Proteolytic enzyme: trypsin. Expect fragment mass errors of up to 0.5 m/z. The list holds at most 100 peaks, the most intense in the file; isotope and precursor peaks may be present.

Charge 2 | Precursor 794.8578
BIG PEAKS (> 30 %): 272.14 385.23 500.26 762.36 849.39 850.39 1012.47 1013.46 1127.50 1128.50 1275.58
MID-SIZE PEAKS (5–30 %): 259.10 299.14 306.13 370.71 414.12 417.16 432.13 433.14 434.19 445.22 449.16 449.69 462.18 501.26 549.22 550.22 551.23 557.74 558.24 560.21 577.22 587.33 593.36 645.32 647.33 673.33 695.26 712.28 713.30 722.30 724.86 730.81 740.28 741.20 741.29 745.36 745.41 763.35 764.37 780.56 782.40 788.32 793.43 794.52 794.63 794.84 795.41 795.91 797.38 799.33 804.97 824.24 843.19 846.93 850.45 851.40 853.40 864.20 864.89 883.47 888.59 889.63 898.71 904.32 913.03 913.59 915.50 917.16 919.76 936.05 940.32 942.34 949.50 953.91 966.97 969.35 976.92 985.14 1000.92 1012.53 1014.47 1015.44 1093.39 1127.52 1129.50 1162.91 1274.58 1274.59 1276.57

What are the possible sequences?
GAWFDYSDFDLPR
Confidence in the match: 99%

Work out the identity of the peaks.
272.14 [y2] | 385.23 [y3] | 462.18 [b4] | 500.26 [y4] | 501.26 [y4 isotope] | 549.22 [a5] | 577.22 [b5] | 647.33 [y5] | 712.28 [a6] | 722.30 [b6-H2O] | 730.81 [y11++] | 740.28 [b6] | 741.20 [b6 isotope] | 745.36 [y6-NH3] | 762.36 [y6] | 763.35 [y6 isotope] | 849.39 [y7] | 850.39 [y7 isotope] | 942.34 [b8] | 1012.47 [y8] | 1127.50 [y9] | 1274.58 [y10]

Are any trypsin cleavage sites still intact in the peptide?
No missed cleavages.

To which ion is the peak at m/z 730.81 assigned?
For m/z 730.81, the assignment is y11++: the last 11 residues (WFDYSDFDLPR), charge 2+.

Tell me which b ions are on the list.
b4, b5, b6 and b8.

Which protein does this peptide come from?
Chloroplast light-harvesting complex I protein (Lhca5, A8HPC6), residues 74 to 86.